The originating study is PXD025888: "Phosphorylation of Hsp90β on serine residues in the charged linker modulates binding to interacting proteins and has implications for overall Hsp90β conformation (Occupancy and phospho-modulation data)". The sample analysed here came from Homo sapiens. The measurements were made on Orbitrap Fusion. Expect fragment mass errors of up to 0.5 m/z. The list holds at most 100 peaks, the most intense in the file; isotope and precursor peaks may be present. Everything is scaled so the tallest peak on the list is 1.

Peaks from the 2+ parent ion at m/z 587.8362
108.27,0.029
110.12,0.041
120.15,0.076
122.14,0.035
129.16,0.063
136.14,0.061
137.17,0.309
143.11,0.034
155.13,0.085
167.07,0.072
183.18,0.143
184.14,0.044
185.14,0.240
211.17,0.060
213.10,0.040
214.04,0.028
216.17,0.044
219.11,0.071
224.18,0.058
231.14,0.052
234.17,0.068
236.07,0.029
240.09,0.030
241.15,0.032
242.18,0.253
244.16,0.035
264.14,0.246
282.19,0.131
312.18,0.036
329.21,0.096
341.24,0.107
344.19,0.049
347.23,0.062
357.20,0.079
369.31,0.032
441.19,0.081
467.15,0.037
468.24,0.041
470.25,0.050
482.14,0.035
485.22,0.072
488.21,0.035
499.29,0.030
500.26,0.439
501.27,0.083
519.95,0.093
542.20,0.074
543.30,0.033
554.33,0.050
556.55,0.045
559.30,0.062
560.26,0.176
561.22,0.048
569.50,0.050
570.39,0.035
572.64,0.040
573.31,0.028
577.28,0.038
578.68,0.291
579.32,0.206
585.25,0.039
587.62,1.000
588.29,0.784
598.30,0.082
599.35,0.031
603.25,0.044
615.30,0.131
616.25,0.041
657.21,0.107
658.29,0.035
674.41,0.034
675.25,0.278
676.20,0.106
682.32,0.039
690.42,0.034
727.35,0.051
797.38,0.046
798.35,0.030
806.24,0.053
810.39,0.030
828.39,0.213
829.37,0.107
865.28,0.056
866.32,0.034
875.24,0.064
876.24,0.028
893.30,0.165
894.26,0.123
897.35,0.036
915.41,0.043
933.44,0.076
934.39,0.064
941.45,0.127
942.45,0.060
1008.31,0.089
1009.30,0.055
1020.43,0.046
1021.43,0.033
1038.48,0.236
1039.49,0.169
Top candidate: K(+8)PITEIQDSK(+8)
Conf.: 99%
PTMs: a heavy SILAC label on K1 and a heavy SILAC label on K10
Molecular formula: C38[13C]12H87N9[15N]4O18
Calculated monoisotopic mass: 1173.6576 Da
Mass error: +0.2 ppm
Intensity explained: 29%
Organism: Homo sapiens
Precursor neutral mass: 1173.658 Da
Labelled peaks:
y1-H2O 137.17
y1 155.13
b2-H2O 216.17
b2 234.17
y2 242.18
b3-H2O 329.21
b3 347.23
y3 357.20
y4 485.22
y9++ 519.95
b5-H2O 559.30
b5 577.28
p-H2O++ 578.68
y5 598.30
y5 isotope 599.35
b6 690.42
y6 727.35
y7-H2O 810.39
y7 828.39
y7 isotope 829.37
b8-H2O 915.41
b8 933.44
y8 941.45
y8 isotope 942.45
b9 1020.43
y9 1038.48
y9 isotope 1039.49